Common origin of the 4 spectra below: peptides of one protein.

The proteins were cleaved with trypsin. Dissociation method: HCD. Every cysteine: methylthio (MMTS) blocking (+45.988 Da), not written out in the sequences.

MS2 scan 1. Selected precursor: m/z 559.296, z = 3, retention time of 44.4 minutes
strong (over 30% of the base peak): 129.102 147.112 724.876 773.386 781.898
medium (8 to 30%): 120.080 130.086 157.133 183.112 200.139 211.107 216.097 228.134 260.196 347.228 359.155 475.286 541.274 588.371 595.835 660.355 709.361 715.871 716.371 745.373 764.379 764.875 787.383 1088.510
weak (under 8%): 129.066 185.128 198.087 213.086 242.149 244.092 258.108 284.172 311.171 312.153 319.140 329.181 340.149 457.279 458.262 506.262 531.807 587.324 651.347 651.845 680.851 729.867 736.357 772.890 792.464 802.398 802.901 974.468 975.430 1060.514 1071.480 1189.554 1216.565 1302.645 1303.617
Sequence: LNEEQRNGFIQSLK
Confidence: 99%
What each peak is: 147.112: y1; 260.196: y2; 347.228: y3; 475.286: y4; 588.371: y5; 792.464: y7; 531.807: y9(2+); 595.835: y10(2+); 660.355: y11(2+); 724.876: y12(2+); 781.898: y13(2+); 228.134: b2; 1088.510: b9; 129.102: y1-H2O; 130.086: y1-NH3; 457.279: y4-H2O; 458.262: y4-NH3; 587.324: y10-NH3(2+); 651.347: y11-H2O(2+); 651.845: y11-NH3(2+); 715.871: y12-H2O(2+); 772.890: y13-H2O(2+); 773.386: y13-NH3(2+); 211.107: b2-NH3; 340.149: b3-NH3; 1071.480: b9-NH3; 200.139: a2; 329.181: a3; 1060.514: a9; 198.087: int(QS-H2O); 216.097: int(QS); 242.149: int(IQ); 244.092: int(NE); 258.108: int(EQ); 319.140: int(NGF); 120.080: immonium F; 716.371: y12-H2O(2+) isotope

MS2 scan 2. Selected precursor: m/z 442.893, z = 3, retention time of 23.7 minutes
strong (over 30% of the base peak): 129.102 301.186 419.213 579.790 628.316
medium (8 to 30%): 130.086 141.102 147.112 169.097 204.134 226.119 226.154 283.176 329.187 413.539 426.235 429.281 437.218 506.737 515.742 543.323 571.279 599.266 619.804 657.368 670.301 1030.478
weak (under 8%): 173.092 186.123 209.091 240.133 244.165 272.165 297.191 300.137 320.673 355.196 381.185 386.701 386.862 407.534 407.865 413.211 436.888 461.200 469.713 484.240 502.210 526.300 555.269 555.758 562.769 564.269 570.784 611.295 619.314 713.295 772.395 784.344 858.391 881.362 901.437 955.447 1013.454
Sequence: APKEEDNNKPGK
Confidence: 99%
What each peak is: 147.112: y1; 204.134: y2; 301.186: y3; 429.281: y4; 543.323: y5; 272.165: y5(2+); 657.368: y6; 329.187: y6(2+); 772.395: y7; 386.701: y7(2+); 901.437: y8; 1030.478: y9; 515.742: y9(2+); 579.790: y10(2+); 386.862: y10(3+); 628.316: y11(2+); 419.213: y11(3+); 169.097: b2; 297.191: b3; 426.235: b4; 670.301: b6; 784.344: b7; 129.102: y1-H2O; 130.086: y1-NH3; 186.123: y2-H2O; 283.176: y3-H2O; 526.300: y5-NH3; 320.673: y6-NH3(2+); 1013.454: y9-NH3; 506.737: y9-H2O(2+); 570.784: y10-H2O(2+); 571.279: y10-NH3(2+); 619.314: y11-H2O(2+); 619.804: y11-NH3(2+); 881.362: b8-NH3; 141.102: a2; 436.888: precursor-H2O(3+); 437.218: precursor-NH3(3+); 226.154: int(PK); 355.196: int(PKE); 484.240: int(PKEE); 502.210: int(KEED); 599.266: int(PKEED)

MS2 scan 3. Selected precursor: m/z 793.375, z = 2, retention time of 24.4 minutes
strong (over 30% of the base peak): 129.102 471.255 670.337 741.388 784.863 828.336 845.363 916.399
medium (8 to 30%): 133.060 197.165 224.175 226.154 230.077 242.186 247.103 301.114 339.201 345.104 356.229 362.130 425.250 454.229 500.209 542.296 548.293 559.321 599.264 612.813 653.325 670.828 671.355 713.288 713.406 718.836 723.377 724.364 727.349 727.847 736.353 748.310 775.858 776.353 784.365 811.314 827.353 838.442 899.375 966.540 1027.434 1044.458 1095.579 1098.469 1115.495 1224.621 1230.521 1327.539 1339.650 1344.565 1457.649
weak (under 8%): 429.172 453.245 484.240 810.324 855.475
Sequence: KLNDAQAPKEEDNN
Confidence: 99%
What each peak is: 133.060: y1; 247.103: y2; 362.130: y3; 748.310: y6; 845.363: y7; 916.399: y8; 1044.458: y9; 1115.495: y10; 1230.521: y11; 1344.565: y12; 1457.649: y13; 242.186: b2; 356.229: b3; 471.255: b4; 542.296: b5; 741.388: b7; 838.442: b8; 966.540: b9; 1095.579: b10; 548.293: b10(2+); 1224.621: b11; 612.813: b11(2+); 1339.650: b12; 727.349: b13(2+); 230.077: y2-NH3; 345.104: y3-NH3; 827.353: y7-H2O; 828.336: y7-NH3; 899.375: y8-NH3; 1027.434: y9-NH3; 1098.469: y10-NH3; 1327.539: y12-NH3; 224.175: b2-H2O; 339.201: b3-NH3; 453.245: b4-H2O; 454.229: b4-NH3; 653.325: b6-NH3; 723.377: b7-H2O; 724.364: b7-NH3; 718.836: b13-NH3(2+); 784.365: precursor-H2O(2+); 784.863: precursor-NH3(2+); 226.154: int(PK); 301.114: int(NDA); 425.250: int(QAPK); 429.172: int(NDAQ); 484.240: int(PKEE); 599.264: int(PKEED); 727.847: b13(2+) isotope

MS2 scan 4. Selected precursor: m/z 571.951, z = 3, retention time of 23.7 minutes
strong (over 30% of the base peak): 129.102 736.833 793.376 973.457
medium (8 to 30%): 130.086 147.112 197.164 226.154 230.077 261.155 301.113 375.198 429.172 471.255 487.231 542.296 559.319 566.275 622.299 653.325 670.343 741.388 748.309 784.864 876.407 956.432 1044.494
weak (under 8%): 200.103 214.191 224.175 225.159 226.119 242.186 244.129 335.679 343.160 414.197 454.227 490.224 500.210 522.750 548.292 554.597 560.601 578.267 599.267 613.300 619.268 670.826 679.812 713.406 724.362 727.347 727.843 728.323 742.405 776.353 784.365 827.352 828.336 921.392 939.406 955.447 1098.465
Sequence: KLNDAQAPKEEDNNK
Confidence: 99%
What each peak is: 147.112: y1; 261.155: y2; 375.198: y3; 490.224: y4; 619.268: y5; 748.309: y6; 876.407: y7; 973.457: y8; 487.231: y8(2+); 1044.494: y9; 522.750: y9(2+); 622.299: y11(2+); 679.812: y12(2+); 736.833: y13(2+); 793.376: y14(2+); 242.186: b2; 471.255: b4; 542.296: b5; 335.679: b6(2+); 741.388: b7; 548.292: b10(2+); 727.347: b13(2+); 784.365: b14(2+); 129.102: y1-H2O; 130.086: y1-NH3; 244.129: y2-NH3; 955.447: y8-H2O; 956.432: y8-NH3; 578.267: y10-NH3(2+); 728.323: y13-NH3(2+); 784.864: y14-NH3(2+); 224.175: b2-H2O; 225.159: b2-NH3; 454.227: b4-NH3; 653.325: b6-NH3; 724.362: b7-NH3; 214.191: a2; 566.275: precursor-NH3(3+); 200.103: int(AQ); 226.154: int(PK); 230.077: int(ND); 301.113: int(NDA); 343.160: int(LND); 414.197: int(LNDA); 429.172: int(NDAQ); 599.267: int(PKEED); 727.843: b13(2+) isotope

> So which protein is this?
Immunoglobulin G-binding protein A (spa, P38507, Staphylococcus aureus).

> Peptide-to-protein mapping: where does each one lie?
LNEEQRNGFIQSLK (117-130), KLNDAQAPKEEDNN (319-332), KLNDAQAPKEEDNNK (319-333), APKEEDNNKPGK (325-336).

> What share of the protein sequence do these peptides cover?
In residues: 32 of 508, or 6%.